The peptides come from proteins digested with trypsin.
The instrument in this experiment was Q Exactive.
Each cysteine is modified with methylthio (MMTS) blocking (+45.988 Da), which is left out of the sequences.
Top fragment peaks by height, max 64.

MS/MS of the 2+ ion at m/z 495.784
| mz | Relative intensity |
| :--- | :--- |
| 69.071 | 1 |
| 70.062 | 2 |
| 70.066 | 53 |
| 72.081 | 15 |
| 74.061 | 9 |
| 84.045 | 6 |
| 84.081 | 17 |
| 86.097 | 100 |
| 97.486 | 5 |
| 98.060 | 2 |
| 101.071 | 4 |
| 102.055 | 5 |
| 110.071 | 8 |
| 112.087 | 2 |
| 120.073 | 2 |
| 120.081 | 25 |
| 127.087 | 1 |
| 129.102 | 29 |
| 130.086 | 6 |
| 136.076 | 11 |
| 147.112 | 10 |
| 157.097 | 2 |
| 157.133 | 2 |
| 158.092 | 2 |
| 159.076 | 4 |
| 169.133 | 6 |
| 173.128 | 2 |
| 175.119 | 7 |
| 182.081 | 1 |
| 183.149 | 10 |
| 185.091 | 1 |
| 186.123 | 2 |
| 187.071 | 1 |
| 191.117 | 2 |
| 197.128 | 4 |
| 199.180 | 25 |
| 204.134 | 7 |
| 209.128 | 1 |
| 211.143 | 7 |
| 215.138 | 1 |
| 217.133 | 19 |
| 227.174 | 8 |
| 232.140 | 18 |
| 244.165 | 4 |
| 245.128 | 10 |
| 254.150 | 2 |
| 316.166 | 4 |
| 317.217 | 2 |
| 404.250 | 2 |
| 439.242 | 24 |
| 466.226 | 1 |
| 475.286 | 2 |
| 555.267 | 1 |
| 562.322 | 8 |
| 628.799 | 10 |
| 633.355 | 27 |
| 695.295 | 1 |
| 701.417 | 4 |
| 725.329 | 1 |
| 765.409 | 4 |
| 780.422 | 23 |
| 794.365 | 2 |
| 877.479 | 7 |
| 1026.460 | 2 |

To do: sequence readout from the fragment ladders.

Precursor: m/z 495.784; charge: 2+; neutral mass: 989.553 Da.

y ions in order from the C-terminus, measured from water plus a proton (19.018):
y1 147.112: +128.094 = K
y2 204.134: +57.022 = G
y3 317.217: +113.083 = L/I
y4 404.250: +87.033 = S
y5 475.286: +71.036 = A
y6 562.322: +87.036 = S
y7 633.355: +71.033 = A
y8 780.422: +147.067 = F
y9 877.479: +97.057 = P
From the final y ion to the full peptide (MH+): 113.08 = L/I

Sequence matched: IPFASASIGK (theoretical mass 989.555 Da). These steps cannot tell L from I.

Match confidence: 99%
Peak annotations:
70.066 → immonium P
84.081 → immonium K-NH3
86.097 → immonium L/I
120.081 → immonium F
129.102 → y1-H2O
130.086 → y1-NH3
147.112 → y1
159.076 → internal-AS
183.149 → a2
186.123 → y2-H2O
204.134 → y2
211.143 → b2
217.133 → internal-PF-CO
245.128 → internal-PF
316.166 → internal-PFA
317.217 → y3
404.250 → y4
439.242 → y9++
475.286 → y5
562.322 → y6
633.355 → y7
780.422 → y8
877.479 → y9